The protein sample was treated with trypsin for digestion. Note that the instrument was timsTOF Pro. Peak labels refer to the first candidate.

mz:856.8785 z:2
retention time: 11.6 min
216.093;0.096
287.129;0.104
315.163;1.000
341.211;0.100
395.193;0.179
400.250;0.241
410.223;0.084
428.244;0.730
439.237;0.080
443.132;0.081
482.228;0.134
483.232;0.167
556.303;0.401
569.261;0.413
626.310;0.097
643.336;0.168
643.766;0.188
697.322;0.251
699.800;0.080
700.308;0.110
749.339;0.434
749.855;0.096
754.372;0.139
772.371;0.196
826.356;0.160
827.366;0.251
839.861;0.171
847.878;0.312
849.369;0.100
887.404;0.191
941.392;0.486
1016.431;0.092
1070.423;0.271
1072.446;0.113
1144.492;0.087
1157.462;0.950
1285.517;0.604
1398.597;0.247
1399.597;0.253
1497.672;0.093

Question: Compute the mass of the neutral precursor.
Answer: The value is 1711.742 Da, the product of (m/z − 1.00728) and 2.

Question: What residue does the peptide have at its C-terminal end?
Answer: Arginine [R].

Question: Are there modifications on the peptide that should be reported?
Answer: No, nothing to report.

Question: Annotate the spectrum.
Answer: 315.163 -> b_3, 1157.462 -> y_10, 428.244 -> b_4, 1285.517 -> y_11, 941.392 -> y_8, 749.339 -> y_13++, 569.261 -> y_5, 556.303 -> b_5, 847.878 -> precursor-H2O++, 1070.423 -> y_9, 1399.597 -> y_12 M+1, 697.322 -> y_6, 1398.597 -> y_12, 400.250 -> a_4, 772.371 -> b_7, 887.404 -> b_8, 395.193 -> y_3, 643.336 -> b_6, 826.356 -> y_7, 754.372 -> b_7-H2O, 482.228 -> y_4, 626.310 -> b_6-NH3, 216.093 -> b_2, 1497.672 -> y_13, 1016.431 -> b_9, 1144.492 -> b_10, 699.800 -> y_12++

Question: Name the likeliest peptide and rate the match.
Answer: SQVLQSEDEQSSYGR
ID confidence: confident

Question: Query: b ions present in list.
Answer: b2, b3, b4, b5, b6, b7, b8, b9 and b10.

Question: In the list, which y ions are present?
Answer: y3, y4, y5, y6, y7, y8, y9, y10, y11, y12 and y13.

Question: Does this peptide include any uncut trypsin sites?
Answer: The peptide contains none.